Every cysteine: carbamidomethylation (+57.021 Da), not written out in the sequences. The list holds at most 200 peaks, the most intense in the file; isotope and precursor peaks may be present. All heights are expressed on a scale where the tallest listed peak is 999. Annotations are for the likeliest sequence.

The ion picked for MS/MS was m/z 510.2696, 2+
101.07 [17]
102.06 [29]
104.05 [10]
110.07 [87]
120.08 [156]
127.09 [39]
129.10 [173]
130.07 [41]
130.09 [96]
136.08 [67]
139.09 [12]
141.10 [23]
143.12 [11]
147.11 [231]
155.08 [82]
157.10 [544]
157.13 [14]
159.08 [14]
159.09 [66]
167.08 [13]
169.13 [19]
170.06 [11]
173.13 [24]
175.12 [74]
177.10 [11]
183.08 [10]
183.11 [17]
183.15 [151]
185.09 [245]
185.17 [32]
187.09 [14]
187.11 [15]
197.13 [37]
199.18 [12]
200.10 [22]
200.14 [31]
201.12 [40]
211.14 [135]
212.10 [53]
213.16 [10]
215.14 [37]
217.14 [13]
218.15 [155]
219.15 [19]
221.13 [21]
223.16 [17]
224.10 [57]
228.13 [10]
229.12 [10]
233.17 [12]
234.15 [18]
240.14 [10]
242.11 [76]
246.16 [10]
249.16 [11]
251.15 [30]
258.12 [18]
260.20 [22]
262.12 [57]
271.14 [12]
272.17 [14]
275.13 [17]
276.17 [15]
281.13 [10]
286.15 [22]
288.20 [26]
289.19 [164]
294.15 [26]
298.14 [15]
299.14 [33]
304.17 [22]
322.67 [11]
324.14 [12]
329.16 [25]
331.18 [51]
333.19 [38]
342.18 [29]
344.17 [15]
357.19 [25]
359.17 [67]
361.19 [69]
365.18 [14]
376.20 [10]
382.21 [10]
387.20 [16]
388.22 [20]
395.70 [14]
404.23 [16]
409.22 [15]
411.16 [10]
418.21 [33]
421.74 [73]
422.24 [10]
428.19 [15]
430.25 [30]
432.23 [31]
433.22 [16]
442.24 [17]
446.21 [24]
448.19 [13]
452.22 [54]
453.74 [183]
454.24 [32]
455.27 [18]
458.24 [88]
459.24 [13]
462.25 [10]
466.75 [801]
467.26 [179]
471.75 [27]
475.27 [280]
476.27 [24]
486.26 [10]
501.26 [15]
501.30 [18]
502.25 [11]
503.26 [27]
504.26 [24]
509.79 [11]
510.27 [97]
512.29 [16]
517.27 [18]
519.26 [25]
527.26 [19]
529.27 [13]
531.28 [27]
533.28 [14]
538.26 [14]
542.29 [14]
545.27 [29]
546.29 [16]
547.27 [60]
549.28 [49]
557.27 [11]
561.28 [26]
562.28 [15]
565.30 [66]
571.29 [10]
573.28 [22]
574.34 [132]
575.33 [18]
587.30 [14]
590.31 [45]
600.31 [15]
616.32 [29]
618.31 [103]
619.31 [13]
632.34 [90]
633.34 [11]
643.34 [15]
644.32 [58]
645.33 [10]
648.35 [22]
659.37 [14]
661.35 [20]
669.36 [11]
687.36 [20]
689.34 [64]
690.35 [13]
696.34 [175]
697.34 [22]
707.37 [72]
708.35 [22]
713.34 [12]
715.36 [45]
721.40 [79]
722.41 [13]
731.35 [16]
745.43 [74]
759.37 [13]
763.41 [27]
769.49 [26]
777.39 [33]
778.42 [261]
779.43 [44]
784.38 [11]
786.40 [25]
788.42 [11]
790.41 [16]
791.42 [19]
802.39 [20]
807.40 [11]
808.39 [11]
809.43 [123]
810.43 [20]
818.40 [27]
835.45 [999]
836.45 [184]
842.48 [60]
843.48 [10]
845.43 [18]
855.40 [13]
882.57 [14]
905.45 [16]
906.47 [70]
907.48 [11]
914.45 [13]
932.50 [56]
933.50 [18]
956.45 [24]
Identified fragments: 147.11 [y1+ +K]; 218.15 [y2+ +A]; 289.19 [y3+ +A]; 475.27 [y4+ +W]; 574.34 [y5+ +V]; 721.40 [y6+ +F]; 778.42 [y7+ +G]; 835.45 [y8+ +G]; 932.50 [y9+ +P]; 466.75 [y9++]; 185.09 [b2+ +SP]; 242.11 [b3+ +G]; 299.14 [b4+ +G]; 446.21 [b5+ +F]; 545.27 [b6+ +V]; 731.35 [b7+ +W]; 802.39 [b8+ +A]; 129.10 [y1-H2O+]; 130.09 [y1-NH3+]; 200.14 [y2-H2O+]; 201.12 [y2-NH3+]; 458.24 [y4-NH3+]; 167.08 [b2-H2O+]; 224.10 [b3-H2O+]; 281.13 [b4-H2O+]; 428.19 [b5-H2O+]; 527.26 [b6-H2O+]; 713.34 [b7-H2O+]; 784.38 [b8-H2O+]; 157.10 [a2+]; 271.14 [a4+]; 418.21 [a5+]; 510.27 [prec++]; 127.09 [int. PG-CO]; 155.08 [int. PG]; 212.10 [int. PGG]; 258.12 [int. WA]; 262.12 [int. GGF]; 286.15 [int. VW]; 304.17 [int. GFV]; 329.16 [int. WAA]; 357.19 [int. VWA]; 359.17 [int. PGGF]; 361.19 [int. GGFV]; 433.22 [int. FVW]; 504.26 [int. FVWA]; 644.32 [int. PGGFVW]; 120.08 [imm F]; 159.09 [imm W]; 459.24 [y4-NH3+ isotope]; 467.26 [y9++ isotope]; 476.27 [y4+ isotope]; 575.33 [y5+ isotope]; 645.33 [int. PGGFVW isotope]; 722.41 [y6+ isotope]; 779.43 [y7+ isotope]; 836.45 [y8+ isotope]; 933.50 [y9+ isotope]
Likeliest peptide: SPGGFVWAAK
Chance of being right: 99%
Also possible: none
Modifications: none
Elemental formula: C49H70N12O12
Calculated monoisotopic mass: 1018.5236 Da
Mass error: +1.0 ppm
Matched intensity: 60%
Backbone bonds with an ion: 9 of 9
Precursor neutral mass: 1018.525 Da
Stretches of unproven order: none

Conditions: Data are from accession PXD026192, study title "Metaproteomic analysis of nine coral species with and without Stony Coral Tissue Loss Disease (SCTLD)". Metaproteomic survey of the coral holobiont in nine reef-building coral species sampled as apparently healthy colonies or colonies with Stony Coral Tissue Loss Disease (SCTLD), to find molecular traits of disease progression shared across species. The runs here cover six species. Experimental condition: organism: Meandrina meandrites; material: coral nubbin (tissue with skeleton). Digestion of the proteins employed trypsin. The measurements were made on Orbitrap Fusion Lumos.